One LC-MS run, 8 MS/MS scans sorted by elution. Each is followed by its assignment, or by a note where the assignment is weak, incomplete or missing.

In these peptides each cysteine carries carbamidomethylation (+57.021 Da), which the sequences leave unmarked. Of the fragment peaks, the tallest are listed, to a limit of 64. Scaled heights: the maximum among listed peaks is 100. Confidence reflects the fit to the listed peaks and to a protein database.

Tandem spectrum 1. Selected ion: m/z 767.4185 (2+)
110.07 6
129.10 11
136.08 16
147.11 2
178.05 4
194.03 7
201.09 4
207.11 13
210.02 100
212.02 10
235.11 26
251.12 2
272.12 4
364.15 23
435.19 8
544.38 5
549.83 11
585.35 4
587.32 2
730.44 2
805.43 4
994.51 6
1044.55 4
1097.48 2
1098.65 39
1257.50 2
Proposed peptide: YAEAPASIADGIVKK picked at isotope +1
Chance of being right: 0.90
Interpreted peaks:
110.07 6 unassigned
129.10 11 y1-H2O
136.08 16 immonium Y
147.11 2 y1
178.05 4 unassigned
194.03 7 unassigned
201.09 4 internal-AE
207.11 13 a2
210.02 100 unassigned
212.02 10 unassigned
235.11 26 b2
251.12 2 unassigned
272.12 4 internal-AEA
364.15 23 b3
435.19 8 b4
544.38 5 y5
549.83 11 y11 2+
585.35 4 y12 2+
587.32 2 unassigned
730.44 2 y7
805.43 4 unassigned
994.51 6 unassigned
1044.55 4 unassigned
1097.48 2 unassigned
1098.65 39 y11
1257.50 2 unassigned

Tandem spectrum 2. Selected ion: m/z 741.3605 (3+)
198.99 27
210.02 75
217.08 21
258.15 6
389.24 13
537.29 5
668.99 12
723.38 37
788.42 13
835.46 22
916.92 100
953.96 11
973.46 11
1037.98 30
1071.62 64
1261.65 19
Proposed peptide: SEVPHYDRDRFFAPDIEK picked at isotope +1
Chance of being right: 0.60
Interpreted peaks:
198.99 27 unassigned
210.02 75 unassigned
217.08 21 b2
258.15 6 y2-H2O
389.24 13 y3
537.29 5 unassigned
668.99 12 unassigned
723.38 37 unassigned
788.42 13 unassigned
835.46 22 unassigned
916.92 100 b15 2+
953.96 11 unassigned
973.46 11 b16 2+
1037.98 30 b17 2+
1071.62 64 unassigned
1261.65 19 unassigned

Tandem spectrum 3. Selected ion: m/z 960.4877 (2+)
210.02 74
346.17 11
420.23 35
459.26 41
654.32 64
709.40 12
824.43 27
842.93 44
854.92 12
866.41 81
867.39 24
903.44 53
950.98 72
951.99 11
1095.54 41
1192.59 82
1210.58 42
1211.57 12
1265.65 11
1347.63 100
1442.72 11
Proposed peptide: LPFTLHDTKPDYACLK picked at isotope +1
Chance of being right: 0.99
Interpreted peaks:
210.02 74 unassigned
346.17 11 internal-PFT
420.23 35 y3
459.26 41 b4
654.32 64 y5
709.40 12 b6
824.43 27 b7
842.93 44 unassigned
854.92 12 y14 2+
866.41 81 y7
867.39 24 unassigned
903.44 53 y15 2+
950.98 72 prec-H2O 2+
951.99 11 unassigned
1095.54 41 y9
1192.59 82 y10-H2O
1210.58 42 y10
1211.57 12 unassigned
1265.65 11 b11
1347.63 100 y11
1442.72 11 y12-H2O

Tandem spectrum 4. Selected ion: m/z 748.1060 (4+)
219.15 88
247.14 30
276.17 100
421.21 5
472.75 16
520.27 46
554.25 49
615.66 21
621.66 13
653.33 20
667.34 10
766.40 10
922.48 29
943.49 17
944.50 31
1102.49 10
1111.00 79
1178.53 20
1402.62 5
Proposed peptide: VFYEKVPAGDTYTISHSSTSYVYDTR picked at isotope +3
Chance of being right: 0.90
Interpreted peaks:
219.15 88 a2
247.14 30 b2
276.17 100 y2
421.21 5 internal-YEK
472.75 16 unassigned
520.27 46 internal-YEKV
554.25 49 y4
615.66 21 unassigned
621.66 13 unassigned
653.33 20 y5
667.34 10 b5
766.40 10 b6
922.48 29 unassigned
943.49 17 unassigned
944.50 31 unassigned
1102.49 10 y20-NH3 2+
1111.00 79 y20 2+
1178.53 20 y10
1402.62 5 y12

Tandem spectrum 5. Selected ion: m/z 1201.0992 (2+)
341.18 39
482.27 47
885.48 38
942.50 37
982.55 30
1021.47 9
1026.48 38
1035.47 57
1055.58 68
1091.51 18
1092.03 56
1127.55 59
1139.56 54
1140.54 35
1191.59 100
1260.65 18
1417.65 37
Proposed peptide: RPIDMTNPVDYDWLQSHIAK picked at isotope +2
Chance of being right: 0.60
Interpreted peaks:
341.18 39 unassigned
482.27 47 b4
885.48 38 unassigned
942.50 37 unassigned
982.55 30 y8
1021.47 9 unassigned
1026.48 38 b17-NH3 2+
1035.47 57 unassigned
1055.58 68 unassigned
1091.51 18 b18 2+
1092.03 56 unassigned
1127.55 59 unassigned
1139.56 54 b10
1140.54 35 unassigned
1191.59 100 prec-NH3 2+
1260.65 18 y10
1417.65 37 b12

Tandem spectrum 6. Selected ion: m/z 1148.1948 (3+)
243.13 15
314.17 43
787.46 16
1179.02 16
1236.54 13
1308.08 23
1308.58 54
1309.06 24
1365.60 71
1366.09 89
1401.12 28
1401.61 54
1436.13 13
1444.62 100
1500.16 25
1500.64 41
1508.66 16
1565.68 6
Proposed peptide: ELALQSANGSN[Deamidated]SDDDRASMQQEFTALSGELTR
Chance of being right: 0.40
Could also be: ELALQSAN[Deamidated]GSNSDDDRASMQQEFTALSGELTR - 0.35
The peaks do not settle the modification site.
Interpreted peaks for the first candidate:
243.13 15 b2
314.17 43 b3
787.46 16 unassigned
1179.02 16 y21 2+
1236.54 13 y22 2+
1308.08 23 unassigned
1308.58 54 y24 2+
1309.06 24 unassigned
1365.60 71 y25 2+
1366.09 89 unassigned
1401.12 28 y26 2+
1401.61 54 unassigned
1436.13 13 y27-NH3 2+
1444.62 100 y27 2+
1500.16 25 y28-NH3 2+
1500.64 41 unassigned
1508.66 16 y28 2+
1565.68 6 unassigned

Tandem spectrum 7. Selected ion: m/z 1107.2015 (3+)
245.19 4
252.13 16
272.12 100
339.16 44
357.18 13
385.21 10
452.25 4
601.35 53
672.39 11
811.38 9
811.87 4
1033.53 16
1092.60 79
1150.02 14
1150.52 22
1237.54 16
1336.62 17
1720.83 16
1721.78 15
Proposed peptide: DGVIPAAQIHQCEMAVM[Oxidation]ADNFACVAPTASLI picked at isotope +3
Chance of being right: 0.40
Could also be: DGVIPAAQIHQCEM[Oxidation]AVMADNFACVAPTASLI picked at isotope +3 - 0.10
The peaks do not settle the modification site.
Interpreted peaks for the first candidate:
245.19 4 y2
252.13 16 unassigned
272.12 100 b3
339.16 44 unassigned
357.18 13 internal-PTAS
385.21 10 b4
452.25 4 unassigned
601.35 53 y6
672.39 11 y7
811.38 9 b15 2+
811.87 4 unassigned
1033.53 16 unassigned
1092.60 79 unassigned
1150.02 14 unassigned
1150.52 22 unassigned
1237.54 16 unassigned
1336.62 17 unassigned
1720.83 16 b16
1721.78 15 unassigned

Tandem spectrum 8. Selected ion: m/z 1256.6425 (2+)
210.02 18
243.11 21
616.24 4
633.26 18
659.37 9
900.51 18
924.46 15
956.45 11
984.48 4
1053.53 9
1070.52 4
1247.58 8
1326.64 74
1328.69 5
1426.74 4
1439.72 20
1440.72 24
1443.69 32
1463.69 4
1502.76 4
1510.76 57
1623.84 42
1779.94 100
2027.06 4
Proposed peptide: NQDGAFVGVIAICIETGETLYIK picked at isotope +1
Chance of being right: 0.90
Interpreted peaks:
210.02 18 unassigned
243.11 21 b2
616.24 4 b6-NH3
633.26 18 b6
659.37 9 unassigned
900.51 18 unassigned
924.46 15 unassigned
956.45 11 unassigned
984.48 4 b10-NH3
1053.53 9 y9
1070.52 4 unassigned
1247.58 8 unassigned
1326.64 74 y11
1328.69 5 unassigned
1426.74 4 unassigned
1439.72 20 y12
1440.72 24 b14-H2O
1443.69 32 unassigned
1463.69 4 unassigned
1502.76 4 unassigned
1510.76 57 y13
1623.84 42 y14
1779.94 100 y16
2027.06 4 unassigned

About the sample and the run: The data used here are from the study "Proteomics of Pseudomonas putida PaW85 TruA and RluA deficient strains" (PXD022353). The sample was prepared from Pseudomonas putida KT2440. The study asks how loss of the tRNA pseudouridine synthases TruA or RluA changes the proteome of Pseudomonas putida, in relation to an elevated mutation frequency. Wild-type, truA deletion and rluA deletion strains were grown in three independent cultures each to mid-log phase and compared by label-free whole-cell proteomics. Conditions of this sample: strain: PaW85 (KT2440 isogenic); material: whole cells; genotype: wild type; medium: M9 glucose + casamino acids; time: mid-log phase. Enzyme used for proteolysis: trypsin. Mass spectrometer: LTQ Orbitrap XL.